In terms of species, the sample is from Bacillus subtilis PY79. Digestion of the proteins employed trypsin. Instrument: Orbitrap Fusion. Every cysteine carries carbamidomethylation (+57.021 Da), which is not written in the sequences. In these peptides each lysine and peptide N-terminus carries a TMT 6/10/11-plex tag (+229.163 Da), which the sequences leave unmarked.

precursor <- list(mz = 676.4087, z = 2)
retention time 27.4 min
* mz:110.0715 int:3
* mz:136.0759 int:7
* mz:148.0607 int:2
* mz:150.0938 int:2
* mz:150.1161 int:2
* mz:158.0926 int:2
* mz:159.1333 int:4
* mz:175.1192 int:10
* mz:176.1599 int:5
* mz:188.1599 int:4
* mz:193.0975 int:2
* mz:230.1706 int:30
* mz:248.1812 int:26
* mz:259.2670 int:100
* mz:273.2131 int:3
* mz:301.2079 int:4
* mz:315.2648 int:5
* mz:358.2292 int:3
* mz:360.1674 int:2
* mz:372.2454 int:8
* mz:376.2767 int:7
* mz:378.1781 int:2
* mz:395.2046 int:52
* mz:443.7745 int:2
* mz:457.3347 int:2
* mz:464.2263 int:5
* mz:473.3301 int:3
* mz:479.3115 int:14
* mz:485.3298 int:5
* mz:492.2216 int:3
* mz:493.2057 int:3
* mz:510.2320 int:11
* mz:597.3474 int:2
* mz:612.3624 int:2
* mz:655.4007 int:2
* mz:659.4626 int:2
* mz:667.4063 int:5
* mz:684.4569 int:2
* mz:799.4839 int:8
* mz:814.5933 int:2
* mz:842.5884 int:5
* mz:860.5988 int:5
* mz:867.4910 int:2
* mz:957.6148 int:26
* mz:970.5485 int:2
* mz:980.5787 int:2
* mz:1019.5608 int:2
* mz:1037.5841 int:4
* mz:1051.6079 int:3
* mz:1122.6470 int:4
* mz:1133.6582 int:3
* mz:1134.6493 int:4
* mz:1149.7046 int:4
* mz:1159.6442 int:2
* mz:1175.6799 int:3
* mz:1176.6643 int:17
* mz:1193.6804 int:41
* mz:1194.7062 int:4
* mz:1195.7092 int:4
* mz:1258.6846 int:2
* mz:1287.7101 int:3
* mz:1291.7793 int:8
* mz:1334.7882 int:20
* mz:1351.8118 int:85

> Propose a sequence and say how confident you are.
AAIKN[Deamidated]GYR 0.99

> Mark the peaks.
175.1192 is y1 +R, 395.2046 is y3 +GY, 510.2320 is y4 +N[Deamidated], 867.4910 is y5 +K, 980.5787 is y6 +I, 1051.6079 is y7 +A, 301.2079 is b1 +A, 372.2454 is b2 +A, 485.3298 is b3 +I, 842.5884 is b4 +K, 957.6148 is b5 +N[Deamidated], 479.3115 is b5(2+), 158.0926 is y1-NH3, 378.1781 is y3-NH3, 492.2216 is y4-H2O, 493.2057 is y4-NH3, 273.2131 is a1, 457.3347 is a3, 814.5933 is a4, 667.4063 is prec-H2O(2+), 1351.8118 is prec, 136.0759 is imm. Y, 230.1706 is cleaved tag

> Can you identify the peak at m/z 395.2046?
m/z 395.2046: y3, the last 3 residues (GYR), charge 1+.

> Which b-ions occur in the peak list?
b1, b2, b3, b4 and b5.